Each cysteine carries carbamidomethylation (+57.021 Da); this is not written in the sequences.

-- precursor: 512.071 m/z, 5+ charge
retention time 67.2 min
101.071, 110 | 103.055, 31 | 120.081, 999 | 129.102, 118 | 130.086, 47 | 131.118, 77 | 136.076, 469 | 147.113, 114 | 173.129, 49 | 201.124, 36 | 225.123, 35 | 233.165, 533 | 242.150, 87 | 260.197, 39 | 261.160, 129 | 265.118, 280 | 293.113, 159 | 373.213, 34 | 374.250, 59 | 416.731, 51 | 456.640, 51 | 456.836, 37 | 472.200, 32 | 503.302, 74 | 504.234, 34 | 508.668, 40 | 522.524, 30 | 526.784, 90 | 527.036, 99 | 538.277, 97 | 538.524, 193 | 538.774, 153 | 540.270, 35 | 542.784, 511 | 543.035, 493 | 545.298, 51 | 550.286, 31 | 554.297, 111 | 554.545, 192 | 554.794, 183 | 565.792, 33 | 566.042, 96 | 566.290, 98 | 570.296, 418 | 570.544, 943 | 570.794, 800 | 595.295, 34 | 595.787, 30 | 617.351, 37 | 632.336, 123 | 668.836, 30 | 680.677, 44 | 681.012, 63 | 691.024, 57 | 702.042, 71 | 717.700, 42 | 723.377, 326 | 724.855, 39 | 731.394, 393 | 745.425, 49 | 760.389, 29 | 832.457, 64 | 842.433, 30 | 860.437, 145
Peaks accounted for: 147.113 -> y1 +K, 374.250 -> y3 +AR, 632.336 -> y5 +EE, 745.425 -> y6 +L, 373.213 -> y6++, 832.457 -> y7 +S, 416.731 -> y7++, 545.298 -> y9++ +EK, 724.855 -> y12++ +PM(ox)D, 691.024 -> y18+++, 723.377 -> y19+++ +P, 261.160 -> b2 +FL, 129.102 -> y1-H2O, 130.086 -> y1-NH3, 233.165 -> a2, 508.668 -> p-NH3^5, 101.071 -> immonium Q, 120.081 -> immonium F
Shortlist:
  FLQPGSPRKPPM(ox)DEKSLEEARK [very high]
Mods: oxidation on M12
Elemental formula: C111H182N32O35S
Calculated monoisotopic mass: 2555.3166 Da
Intensity explained: 29%

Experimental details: The biological source of the sample is Homo sapiens. Sample details: method: Q Exactive, LC-MS/MS. enzyme=trypsin. Note that fragmentation was by HCD.